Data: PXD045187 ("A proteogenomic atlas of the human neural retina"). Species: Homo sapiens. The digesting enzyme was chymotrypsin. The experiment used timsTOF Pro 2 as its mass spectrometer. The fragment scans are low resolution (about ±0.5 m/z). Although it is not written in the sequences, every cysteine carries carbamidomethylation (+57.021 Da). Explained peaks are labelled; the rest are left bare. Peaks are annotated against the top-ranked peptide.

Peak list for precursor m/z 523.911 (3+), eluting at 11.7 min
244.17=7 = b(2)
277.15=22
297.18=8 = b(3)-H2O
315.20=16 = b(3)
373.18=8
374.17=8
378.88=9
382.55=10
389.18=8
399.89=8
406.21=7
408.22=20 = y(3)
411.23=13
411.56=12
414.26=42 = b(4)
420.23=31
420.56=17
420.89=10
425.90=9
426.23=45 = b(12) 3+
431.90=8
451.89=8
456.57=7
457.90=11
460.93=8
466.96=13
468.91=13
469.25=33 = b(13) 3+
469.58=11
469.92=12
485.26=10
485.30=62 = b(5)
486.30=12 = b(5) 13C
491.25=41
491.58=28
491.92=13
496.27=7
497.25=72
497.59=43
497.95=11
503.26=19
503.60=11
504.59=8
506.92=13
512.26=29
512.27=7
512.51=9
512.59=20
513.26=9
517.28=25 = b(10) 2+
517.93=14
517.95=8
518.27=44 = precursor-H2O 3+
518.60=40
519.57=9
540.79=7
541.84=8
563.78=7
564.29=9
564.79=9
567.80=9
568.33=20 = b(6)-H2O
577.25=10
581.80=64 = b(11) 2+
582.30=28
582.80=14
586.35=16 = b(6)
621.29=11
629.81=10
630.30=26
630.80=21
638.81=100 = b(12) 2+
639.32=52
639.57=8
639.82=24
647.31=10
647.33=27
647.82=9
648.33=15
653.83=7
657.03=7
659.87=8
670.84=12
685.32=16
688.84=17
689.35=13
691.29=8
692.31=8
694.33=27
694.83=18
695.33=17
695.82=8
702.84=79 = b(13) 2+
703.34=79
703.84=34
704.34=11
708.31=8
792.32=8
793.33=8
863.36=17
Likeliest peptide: DKAVATGKM(ox)DENQF (confidence 0.99)
Theoretical neutral mass: 1568.7141 Da | Backbone bonds with an ion: 9 of 13 | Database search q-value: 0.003 | Precursor neutral mass: 1568.711 Da | Residues the ladder does not order: D1-K2, G7-D10